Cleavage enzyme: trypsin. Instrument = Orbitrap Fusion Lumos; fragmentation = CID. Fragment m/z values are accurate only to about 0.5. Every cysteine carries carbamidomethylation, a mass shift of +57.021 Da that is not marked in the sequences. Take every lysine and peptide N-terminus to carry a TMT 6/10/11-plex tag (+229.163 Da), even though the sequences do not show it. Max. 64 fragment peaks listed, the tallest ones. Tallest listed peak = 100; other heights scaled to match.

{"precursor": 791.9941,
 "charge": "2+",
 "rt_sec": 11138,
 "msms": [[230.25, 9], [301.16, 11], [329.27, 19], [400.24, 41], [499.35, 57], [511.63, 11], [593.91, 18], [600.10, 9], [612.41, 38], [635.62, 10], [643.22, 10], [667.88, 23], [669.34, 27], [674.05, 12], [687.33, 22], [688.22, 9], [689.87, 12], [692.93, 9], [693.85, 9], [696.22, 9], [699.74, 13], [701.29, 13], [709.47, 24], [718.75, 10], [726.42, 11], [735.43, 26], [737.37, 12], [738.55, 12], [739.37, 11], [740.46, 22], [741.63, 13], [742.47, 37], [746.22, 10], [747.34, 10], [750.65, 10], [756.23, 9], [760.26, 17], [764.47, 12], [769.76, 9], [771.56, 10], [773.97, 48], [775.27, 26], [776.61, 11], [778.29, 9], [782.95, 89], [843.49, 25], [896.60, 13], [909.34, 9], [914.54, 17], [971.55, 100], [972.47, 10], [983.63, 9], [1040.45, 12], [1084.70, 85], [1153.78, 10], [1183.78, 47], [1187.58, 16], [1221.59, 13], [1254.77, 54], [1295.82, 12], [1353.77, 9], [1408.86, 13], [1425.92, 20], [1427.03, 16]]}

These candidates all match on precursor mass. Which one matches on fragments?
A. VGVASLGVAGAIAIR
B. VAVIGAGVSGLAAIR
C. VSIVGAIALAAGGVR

B fits best. The b and y ion matches total 9 for A, 20 for B and 5 for C.

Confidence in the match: 0.99
Annotated peaks:
ion	m/z
a1	301.16
b1	329.27
b2	400.24
b3	499.35
b4	612.41
b5 or y7-H2O	669.34
y7	687.33
y7 iso1	688.22
b6	740.46
b6 iso1	741.63
prec-H2O^2+	782.95
y9	843.49
b8	896.60
y10	914.54
y11	971.55
y11 iso1	972.47
b9	983.63
y12	1084.70
b11	1153.78
y13	1183.78
y14	1254.77
b13	1295.82
b14	1408.86